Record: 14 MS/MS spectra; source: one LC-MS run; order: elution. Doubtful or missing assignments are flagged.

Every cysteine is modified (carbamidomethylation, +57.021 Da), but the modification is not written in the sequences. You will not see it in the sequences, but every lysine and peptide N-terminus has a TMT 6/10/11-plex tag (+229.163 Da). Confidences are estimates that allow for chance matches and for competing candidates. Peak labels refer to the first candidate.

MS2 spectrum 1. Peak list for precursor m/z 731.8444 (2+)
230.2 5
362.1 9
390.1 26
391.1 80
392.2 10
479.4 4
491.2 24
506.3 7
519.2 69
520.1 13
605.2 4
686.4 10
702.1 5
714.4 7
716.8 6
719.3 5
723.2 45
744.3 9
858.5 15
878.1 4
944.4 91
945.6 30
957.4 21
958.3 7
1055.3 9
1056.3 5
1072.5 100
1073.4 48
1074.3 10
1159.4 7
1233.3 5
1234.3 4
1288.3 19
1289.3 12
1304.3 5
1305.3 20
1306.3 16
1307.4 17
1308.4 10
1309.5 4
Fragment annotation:
m/z 391.1: y3
m/z 506.3: y4
m/z 605.2: y5
m/z 719.3: y6
m/z 944.4: y8
m/z 1073.4: y9
m/z 390.1: b1
m/z 519.2: b2
m/z 744.3: b4
m/z 858.5: b5
m/z 957.4: b6
m/z 1072.5: b7
m/z 1159.4: b8
m/z 362.1: a1
m/z 491.2: a2
m/z 1055.3: b7-NH3 or y9-H2O
m/z 723.2: precursor-H2O++
m/z 392.2: y3 isotope
m/z 520.1: b2 isotope
m/z 945.6: y8 isotope
m/z 958.3: b6 isotope
m/z 1074.3: y9 isotope
Leading candidate: CEPQNVDSER
Conf.: 99%
Modifications: only the fixed ones
Calculated mass: 1461.6721 Da
Explained intensity: 80%
Bonds covered: 7 of 9

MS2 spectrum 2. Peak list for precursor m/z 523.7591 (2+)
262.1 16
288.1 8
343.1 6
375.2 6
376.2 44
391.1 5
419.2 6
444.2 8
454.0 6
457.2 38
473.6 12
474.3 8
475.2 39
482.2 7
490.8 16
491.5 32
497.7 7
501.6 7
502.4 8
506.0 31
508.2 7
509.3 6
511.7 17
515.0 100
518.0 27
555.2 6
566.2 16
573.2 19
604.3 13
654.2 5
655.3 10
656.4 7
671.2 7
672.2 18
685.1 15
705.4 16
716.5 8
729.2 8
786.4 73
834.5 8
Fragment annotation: none
Leading candidate: unassigned

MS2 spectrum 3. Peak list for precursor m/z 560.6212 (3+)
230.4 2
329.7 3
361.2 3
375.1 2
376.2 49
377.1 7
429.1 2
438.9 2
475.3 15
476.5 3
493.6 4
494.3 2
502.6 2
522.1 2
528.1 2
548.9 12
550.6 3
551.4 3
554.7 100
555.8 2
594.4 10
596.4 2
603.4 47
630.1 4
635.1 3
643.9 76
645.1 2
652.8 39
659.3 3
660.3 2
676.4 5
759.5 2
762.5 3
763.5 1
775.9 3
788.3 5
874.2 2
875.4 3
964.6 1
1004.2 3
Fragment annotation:
m/z 376.2: y1
m/z 475.3: y2
m/z 676.4: y4
m/z 659.3: b4
m/z 788.3: b5
m/z 875.4: b6
m/z 603.4: b9++
m/z 652.8: b10++
m/z 594.4: b9-H2O++
m/z 643.9: b10-H2O++
m/z 554.7: precursor-H2O+++
m/z 377.1: y1 isotope
m/z 660.3: b4 isotope
Leading candidate: QGDEESENSVK
Conf.: 99%
Modifications: only the fixed ones
Calculated mass: 1678.8416 Da
Explained intensity: 83%
Bonds covered: 6 of 10

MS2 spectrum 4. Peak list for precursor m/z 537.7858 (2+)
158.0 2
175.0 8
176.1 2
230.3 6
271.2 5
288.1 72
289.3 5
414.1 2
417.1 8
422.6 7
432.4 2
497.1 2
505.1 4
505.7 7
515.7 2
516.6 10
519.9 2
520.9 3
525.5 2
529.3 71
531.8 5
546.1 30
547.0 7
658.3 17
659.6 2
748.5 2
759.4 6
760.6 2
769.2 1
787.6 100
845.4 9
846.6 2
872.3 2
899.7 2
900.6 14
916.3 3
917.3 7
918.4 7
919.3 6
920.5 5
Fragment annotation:
m/z 175.0: y1
m/z 288.1: y2
m/z 417.1: y3
m/z 546.1: y4
m/z 658.3: b4
m/z 787.6: b5
m/z 900.6: b6
m/z 271.2: y2-NH3
m/z 414.1: b2-H2O
m/z 759.4: a5
m/z 547.0: y4 isotope
Leading candidate: SDPEELR
Conf.: 75%

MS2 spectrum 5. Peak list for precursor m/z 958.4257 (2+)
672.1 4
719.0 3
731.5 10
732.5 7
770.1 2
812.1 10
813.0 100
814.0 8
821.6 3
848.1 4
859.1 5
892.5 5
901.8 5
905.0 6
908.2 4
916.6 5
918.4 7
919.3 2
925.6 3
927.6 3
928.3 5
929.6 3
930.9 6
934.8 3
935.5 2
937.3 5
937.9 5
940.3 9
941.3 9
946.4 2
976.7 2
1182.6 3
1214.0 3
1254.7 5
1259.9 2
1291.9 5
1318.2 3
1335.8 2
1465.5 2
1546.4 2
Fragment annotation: none
Leading candidate: unknown

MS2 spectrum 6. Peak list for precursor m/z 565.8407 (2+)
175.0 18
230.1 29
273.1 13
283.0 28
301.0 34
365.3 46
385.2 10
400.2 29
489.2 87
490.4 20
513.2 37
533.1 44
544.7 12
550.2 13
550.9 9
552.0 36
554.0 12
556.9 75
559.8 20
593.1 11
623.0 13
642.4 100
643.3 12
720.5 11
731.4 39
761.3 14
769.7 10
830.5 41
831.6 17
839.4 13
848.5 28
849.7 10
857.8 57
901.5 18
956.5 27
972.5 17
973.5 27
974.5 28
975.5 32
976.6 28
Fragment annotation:
m/z 175.0: y1
m/z 489.2: y4
m/z 731.4: y6
m/z 830.5: y7
m/z 301.0: b1
m/z 400.2: b2
m/z 513.2: b3
m/z 642.4: b4
m/z 956.5: b7
m/z 385.2: y3-NH3
m/z 839.4: b6-H2O
m/z 273.1: a1
m/z 556.9: precursor-H2O++
m/z 490.4: y4 isotope
m/z 643.3: b4 isotope
m/z 831.6: y7 isotope
Leading candidate: AVLESQVR
Conf.: 99%
Modifications: only the fixed ones
Calculated mass: 1129.6658 Da
Explained intensity: 51%
Bonds covered: 5 of 7

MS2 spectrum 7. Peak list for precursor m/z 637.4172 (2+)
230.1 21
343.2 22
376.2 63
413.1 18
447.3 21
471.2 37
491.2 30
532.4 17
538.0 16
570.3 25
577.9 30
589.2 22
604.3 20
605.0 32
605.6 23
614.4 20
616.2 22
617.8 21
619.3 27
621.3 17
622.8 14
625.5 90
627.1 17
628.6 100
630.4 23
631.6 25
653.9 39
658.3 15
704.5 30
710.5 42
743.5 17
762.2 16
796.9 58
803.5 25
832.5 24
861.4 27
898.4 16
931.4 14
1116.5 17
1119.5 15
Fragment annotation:
m/z 376.2: y1
m/z 447.3: y2
m/z 704.5: y5
m/z 803.5: y6
m/z 931.4: y7
m/z 343.2: b1
m/z 471.2: b2
m/z 570.3: b3
m/z 898.4: b7
m/z 710.5: b5-H2O
m/z 628.6: precursor-H2O++
Leading candidate: LQVASVAK
Conf.: 65%

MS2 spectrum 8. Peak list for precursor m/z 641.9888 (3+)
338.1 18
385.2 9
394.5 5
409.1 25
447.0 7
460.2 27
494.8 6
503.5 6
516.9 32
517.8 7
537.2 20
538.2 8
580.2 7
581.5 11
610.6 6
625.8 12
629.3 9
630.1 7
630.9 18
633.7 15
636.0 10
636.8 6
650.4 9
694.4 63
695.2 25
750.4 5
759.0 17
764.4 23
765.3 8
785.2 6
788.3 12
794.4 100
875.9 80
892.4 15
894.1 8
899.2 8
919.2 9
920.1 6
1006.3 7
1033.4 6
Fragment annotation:
m/z 338.1: y2
m/z 409.1: y3
m/z 537.2: y4
m/z 650.4: y5
m/z 764.4: y6
m/z 892.4: y7
m/z 447.0: y7++
m/z 503.5: y8++
m/z 788.3: b6
m/z 919.2: b7
m/z 460.2: b7++
m/z 516.9: b8++
m/z 694.4: b11++
m/z 875.9: b14++
m/z 636.0: precursor-H2O+++
m/z 538.2: y4 isotope
m/z 765.3: y6 isotope
m/z 920.1: b7 isotope
Leading candidate: DGSGNQMLQNIQAYR
Conf.: 99%
Modifications: only the fixed ones
Calculated mass: 1922.9471 Da
Explained intensity: 56%
Bonds covered: 9 of 14

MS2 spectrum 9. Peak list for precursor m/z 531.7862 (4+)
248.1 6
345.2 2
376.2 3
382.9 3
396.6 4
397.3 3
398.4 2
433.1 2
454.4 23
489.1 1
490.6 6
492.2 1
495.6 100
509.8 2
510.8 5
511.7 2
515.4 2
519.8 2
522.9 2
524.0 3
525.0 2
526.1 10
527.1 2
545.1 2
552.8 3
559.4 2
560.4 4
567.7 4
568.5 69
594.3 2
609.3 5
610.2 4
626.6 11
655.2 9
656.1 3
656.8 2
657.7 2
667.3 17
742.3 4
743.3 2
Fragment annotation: none
Leading candidate: none found

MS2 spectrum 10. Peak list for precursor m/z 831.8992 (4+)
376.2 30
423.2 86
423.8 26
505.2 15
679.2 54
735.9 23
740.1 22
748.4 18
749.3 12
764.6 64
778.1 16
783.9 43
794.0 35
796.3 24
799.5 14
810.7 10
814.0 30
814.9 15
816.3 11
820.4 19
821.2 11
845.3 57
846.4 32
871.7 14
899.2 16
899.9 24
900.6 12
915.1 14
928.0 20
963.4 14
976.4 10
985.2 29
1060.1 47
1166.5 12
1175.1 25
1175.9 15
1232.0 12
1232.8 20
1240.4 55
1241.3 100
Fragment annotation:
m/z 376.2: y1
m/z 505.2: y2
m/z 748.4: y5
m/z 845.3: y6
m/z 423.2: y6++
m/z 976.4: y7
m/z 679.2: y11++
m/z 735.9: y12++
m/z 764.6: y13++
m/z 814.0: y14++
m/z 871.7: y15++
m/z 915.1: y16++
m/z 963.4: b7
m/z 899.9: b15++
m/z 928.0: b16++
m/z 985.2: b17++
m/z 1175.1: b21++
m/z 1240.4: b22++
m/z 846.4: y6 isotope
Leading candidate: TESTTTLDSETTSDVGNPDPAMPGGEEK
Conf.: 90%
Modifications: only the fixed ones
Calculated mass: 3323.5604 Da
Explained intensity: 56%
Bonds covered: 12 of 27

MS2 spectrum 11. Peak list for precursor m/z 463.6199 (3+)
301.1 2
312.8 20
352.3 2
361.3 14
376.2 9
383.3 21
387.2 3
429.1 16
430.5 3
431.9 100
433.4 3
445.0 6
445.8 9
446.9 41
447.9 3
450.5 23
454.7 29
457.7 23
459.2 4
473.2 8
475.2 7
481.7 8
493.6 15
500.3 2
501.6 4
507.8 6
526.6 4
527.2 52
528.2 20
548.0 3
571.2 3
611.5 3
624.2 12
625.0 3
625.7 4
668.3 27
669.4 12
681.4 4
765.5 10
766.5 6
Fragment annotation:
m/z 387.2: y3
m/z 500.3: y4
m/z 571.2: y5
m/z 668.3: y6
m/z 765.5: y7
m/z 383.3: y7++
m/z 431.9: y8++
m/z 301.1: b1
m/z 527.2: b3
m/z 624.2: b4
m/z 312.8: b4++
m/z 361.3: b5++
m/z 457.7: precursor-H2O+++
m/z 528.2: b3 isotope
m/z 669.4: y6 isotope
m/z 766.5: y7 isotope
Leading candidate: APEPPPALIVR
Conf.: 99%
Modifications: only the fixed ones
Calculated mass: 1387.8390 Da
Explained intensity: 60%
Bonds covered: 7 of 10

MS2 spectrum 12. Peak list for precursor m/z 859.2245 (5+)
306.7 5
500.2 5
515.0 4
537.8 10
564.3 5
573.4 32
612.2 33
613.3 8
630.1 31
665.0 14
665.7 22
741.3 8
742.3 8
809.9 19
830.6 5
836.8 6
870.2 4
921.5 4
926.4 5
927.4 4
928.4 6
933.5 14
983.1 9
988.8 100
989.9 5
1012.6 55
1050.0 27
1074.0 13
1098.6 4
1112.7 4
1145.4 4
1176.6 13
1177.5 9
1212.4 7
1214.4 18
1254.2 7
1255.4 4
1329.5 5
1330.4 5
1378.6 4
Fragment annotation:
m/z 515.0: y5
m/z 612.2: y6
m/z 306.7: y6++
m/z 741.3: y7
m/z 870.2: y8
m/z 564.3: y11++
m/z 933.5: y19++
m/z 1176.6: y21++
m/z 988.8: y27+++
m/z 1012.6: y28+++
m/z 1050.0: y29+++
m/z 500.2: b3
m/z 537.8: b9++
m/z 1145.4: b10
m/z 573.4: b10++
m/z 630.1: b11++
m/z 1329.5: b12
m/z 665.7: b12++
m/z 1214.4: b20++
m/z 928.4: b8-NH3
m/z 613.3: y6 isotope
m/z 1330.4: b12 isotope
Leading candidate: AAQSGEGDEALAPTQTLAEKPTEGPEAGGAEEEPPGGER
Conf.: 90%
Modifications: only the fixed ones
Calculated mass: 4291.0770 Da
Explained intensity: 76%
Bonds covered: 12 of 38

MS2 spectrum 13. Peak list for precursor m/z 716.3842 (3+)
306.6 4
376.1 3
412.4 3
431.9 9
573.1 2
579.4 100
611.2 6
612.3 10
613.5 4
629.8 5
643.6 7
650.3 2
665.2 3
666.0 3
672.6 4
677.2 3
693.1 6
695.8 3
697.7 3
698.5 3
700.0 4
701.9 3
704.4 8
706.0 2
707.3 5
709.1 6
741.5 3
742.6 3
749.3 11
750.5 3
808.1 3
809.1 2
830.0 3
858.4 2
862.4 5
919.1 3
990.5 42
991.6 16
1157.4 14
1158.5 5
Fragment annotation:
m/z 376.1: y1
m/z 1157.4: y8
m/z 579.4: y8++
m/z 700.0: y10++
m/z 650.3: b4
m/z 862.4: b6
m/z 431.9: b6++
m/z 990.5: b7
m/z 858.4: y5-H2O
m/z 749.3: b5 or y11++
m/z 991.6: b7 isotope
m/z 1158.5: y8 isotope
Leading candidate: FSEGVLQPPSQDQEK
Conf.: 90%
Modifications: only the fixed ones
Calculated mass: 2146.1312 Da
Explained intensity: 65%
Bonds covered: 5 of 14

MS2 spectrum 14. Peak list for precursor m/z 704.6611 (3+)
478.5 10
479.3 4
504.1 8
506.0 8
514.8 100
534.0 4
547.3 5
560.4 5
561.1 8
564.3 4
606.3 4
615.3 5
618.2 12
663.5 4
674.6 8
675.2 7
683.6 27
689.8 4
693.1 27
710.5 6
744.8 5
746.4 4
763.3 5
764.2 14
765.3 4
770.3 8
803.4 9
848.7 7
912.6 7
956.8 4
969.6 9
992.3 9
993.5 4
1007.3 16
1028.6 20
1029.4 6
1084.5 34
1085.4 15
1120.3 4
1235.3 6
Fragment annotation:
m/z 693.1: y5
m/z 764.2: y6
m/z 992.3: y8
m/z 763.3: b5
m/z 1007.3: b7
m/z 504.1: b7++
m/z 1120.3: b8
m/z 561.1: b8++
m/z 1235.3: b9
m/z 674.6: b10++
m/z 969.6: b15++
m/z 618.2: b9++ or y10++
m/z 765.3: y6 isotope
m/z 993.5: y8 isotope
Leading candidate: DTEGMDEIDLAEM[+15.9949]ELR
Conf.: 99%
Modifications: oxidation on M13
Calculated mass: 2110.9601 Da
Explained intensity: 30%
Bonds covered: 7 of 15

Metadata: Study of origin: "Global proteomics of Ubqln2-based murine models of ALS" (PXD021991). Organisms in this study: Homo sapiens and Mus musculus. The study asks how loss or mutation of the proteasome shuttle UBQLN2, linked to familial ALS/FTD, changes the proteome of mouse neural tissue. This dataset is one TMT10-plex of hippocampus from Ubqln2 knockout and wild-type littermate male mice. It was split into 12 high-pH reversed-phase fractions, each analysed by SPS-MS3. Recorded for this sample: material: hippocampus; tmt channels: Ubqln2 knockout and wild type littermates mixed; method: TMT10-plex SPS-MS3, Orbitrap Fusion; fraction: 4. The protease used was trypsin. Spectra were acquired by CID fragmentation. Low-resolution MS/MS; allow 0.5 m/z on fragment masses.